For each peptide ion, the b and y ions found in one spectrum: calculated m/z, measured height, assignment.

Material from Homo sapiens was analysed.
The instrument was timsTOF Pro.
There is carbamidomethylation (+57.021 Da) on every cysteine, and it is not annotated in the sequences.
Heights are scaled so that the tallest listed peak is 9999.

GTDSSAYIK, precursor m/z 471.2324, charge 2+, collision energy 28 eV
783.388; 9999 "y7"
668.361; 6420 "y6"
361.135; 4663 "b4"
494.297; 4257 "y4"
423.260; 3918 "y3"
581.329; 2634 "y5"

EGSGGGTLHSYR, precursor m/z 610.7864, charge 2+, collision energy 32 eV
425.214; 9999 "y3"
947.469; 6313 "y9"
890.448; 6230 "y8"
562.273; 5966 "y4"
675.357; 5351 "y5"

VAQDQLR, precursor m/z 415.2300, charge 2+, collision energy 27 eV
730.384; 9999 "y6"
531.289; 8144 "y4"
659.347; 7738 "y5"
416.262; 4707 "y3"
288.203; 3349 "y2"

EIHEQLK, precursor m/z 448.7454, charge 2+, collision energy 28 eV
380.193; 9999 "b3"
517.298; 5781 "y4"
637.294; 5029 "b5"
767.441; 4565 "y6"
654.357; 2946 "y5"

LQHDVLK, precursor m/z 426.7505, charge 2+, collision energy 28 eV
242.150; 9999 "b2"
494.236; 8163 "b4"
593.304; 5327 "b5"
379.209; 4379 "b3"
706.388; 3728 "b6"
611.351; 3669 "y5"
474.292; 1124 "y4"

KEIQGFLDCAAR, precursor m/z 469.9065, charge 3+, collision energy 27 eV
371.229; 9999 "b3"
477.224; 7646 "y4"
546.263; 7280 "b9^2"
909.425; 7133 "y8"
556.309; 6835 "b5"
592.251; 6542 "y5"
705.335; 6396 "y6"
703.377; 5585 "b6"
816.461; 5292 "b7"
852.403; 3530 "y7"
499.287; 2059 "b4"

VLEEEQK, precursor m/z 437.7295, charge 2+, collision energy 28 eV
775.383; 9999 "y6"
662.299; 6860 "y5"
404.214; 4782 "y3"
275.171; 4155 "y2"
533.257; 3381 "y4"

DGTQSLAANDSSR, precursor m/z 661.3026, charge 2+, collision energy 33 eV
402.162; 9999 "b4"
274.103; 9535 "b3"
833.411; 8793 "y8"
720.327; 8149 "y7"
578.253; 8056 "y5"
649.290; 7128 "y6"
349.183; 6943 "y3"
489.194; 5834 "b5"
920.443; 5278 "y9"

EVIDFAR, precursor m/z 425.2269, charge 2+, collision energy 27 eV
508.251; 9999 "y4"
393.224; 9477 "y3"
621.336; 7548 "y5"
720.404; 3735 "y6"
246.156; 3132 "y2"

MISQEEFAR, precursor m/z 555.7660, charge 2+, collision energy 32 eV
651.310; 9999 "y5"
866.400; 5205 "y7"
332.164; 2793 "b3"
779.368; 2588 "y6"
522.267; 1794 "y4"
979.484; 1059 "y8"

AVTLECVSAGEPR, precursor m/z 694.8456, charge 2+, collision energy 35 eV
272.160; 9999 "b3"
1004.447; 8373 "y9"
529.273; 8129 "y5"
875.404; 8046 "y8"
616.305; 7724 "y6"
458.236; 7641 "y4"
272.172; 6503 "y2"
514.287; 5854 "b5"
715.373; 5527 "y7"
1117.519; 5527 "b11"
773.386; 4633 "b7"
1117.531; 4553 "y10"
1218.578; 2846 "y11"

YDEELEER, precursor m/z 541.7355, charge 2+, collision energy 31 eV
804.373; 9999 "y6"
919.400; 9486 "y7"
675.331; 5825 "y5"
279.098; 4926 "b2"
546.288; 3662 "y4"
304.162; 1975 "y2"
433.204; 1931 "y3"
408.140; 1254 "b3"
779.309; 1121 "b6"
537.183; 1032 "b4"